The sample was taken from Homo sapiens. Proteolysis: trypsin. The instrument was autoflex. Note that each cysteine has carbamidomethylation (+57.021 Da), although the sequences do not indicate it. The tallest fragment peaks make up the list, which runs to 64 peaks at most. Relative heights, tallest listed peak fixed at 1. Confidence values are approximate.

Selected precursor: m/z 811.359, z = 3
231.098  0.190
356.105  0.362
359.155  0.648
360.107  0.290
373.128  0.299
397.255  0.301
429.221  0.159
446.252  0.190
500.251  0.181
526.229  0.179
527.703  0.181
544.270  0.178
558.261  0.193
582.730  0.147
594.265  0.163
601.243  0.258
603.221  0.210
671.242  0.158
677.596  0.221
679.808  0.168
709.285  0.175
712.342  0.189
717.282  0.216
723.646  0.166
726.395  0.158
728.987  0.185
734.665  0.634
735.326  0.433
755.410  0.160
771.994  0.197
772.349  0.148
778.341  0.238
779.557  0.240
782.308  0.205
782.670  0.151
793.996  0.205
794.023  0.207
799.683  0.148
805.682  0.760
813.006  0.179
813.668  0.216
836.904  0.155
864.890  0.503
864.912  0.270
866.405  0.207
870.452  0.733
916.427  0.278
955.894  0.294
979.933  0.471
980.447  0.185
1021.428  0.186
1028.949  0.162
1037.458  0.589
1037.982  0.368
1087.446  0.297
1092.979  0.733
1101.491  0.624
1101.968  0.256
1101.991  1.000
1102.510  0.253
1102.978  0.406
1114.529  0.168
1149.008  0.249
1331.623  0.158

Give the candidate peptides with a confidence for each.
TEQDETGKWNEDEDQMVHLK
Probability correct: 0.99

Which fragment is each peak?
1101.991 [y18++ iso1]; 805.682 [precursor-NH3+++]; 870.452 [y7]; 1092.979 [y18-NH3++]; 359.155 [b3]; 734.665 [y18+++]; 1101.491 [y18++]; 1037.458 [y17++]; 979.933 [y16++]; 397.255 [y3]; 864.912 [y14++]; 717.282 [b12++]; 603.221 [b5]; 231.098 [b2]; 500.251 [y8++]; 1114.529 [y9]; 1028.949 [y17-NH3++]; 755.410 [y6]; 429.221 [int(KWN)]; 772.349 [y12++]